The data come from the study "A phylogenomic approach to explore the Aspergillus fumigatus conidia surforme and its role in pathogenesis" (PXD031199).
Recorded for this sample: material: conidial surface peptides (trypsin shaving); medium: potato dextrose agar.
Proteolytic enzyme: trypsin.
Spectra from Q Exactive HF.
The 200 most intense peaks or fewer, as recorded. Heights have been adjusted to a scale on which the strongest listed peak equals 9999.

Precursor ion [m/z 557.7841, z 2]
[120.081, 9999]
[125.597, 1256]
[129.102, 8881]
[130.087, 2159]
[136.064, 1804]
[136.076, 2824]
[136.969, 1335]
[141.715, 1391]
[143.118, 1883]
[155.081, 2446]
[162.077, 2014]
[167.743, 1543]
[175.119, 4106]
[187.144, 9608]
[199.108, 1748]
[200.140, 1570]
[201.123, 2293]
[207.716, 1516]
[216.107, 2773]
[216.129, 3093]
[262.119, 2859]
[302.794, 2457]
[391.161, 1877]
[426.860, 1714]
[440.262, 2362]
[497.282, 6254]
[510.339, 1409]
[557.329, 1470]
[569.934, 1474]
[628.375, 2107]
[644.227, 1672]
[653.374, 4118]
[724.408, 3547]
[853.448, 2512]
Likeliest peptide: FNEAGVGPPAR
Confidence: high
Runners-up: none in contention
Modifications: none
Precursor neutral mass: 1113.554 Da
Termini: one end was not made by the enzyme
Order taken from the database: F1-N2, G5-V6, P8-A10
Peak assignments:
mz,ion
120.08,immonium F
497.28,y5
653.37,y7
175.12,y1
724.41,y8
262.12,b2
853.45,y9
440.26,y4
391.16,b3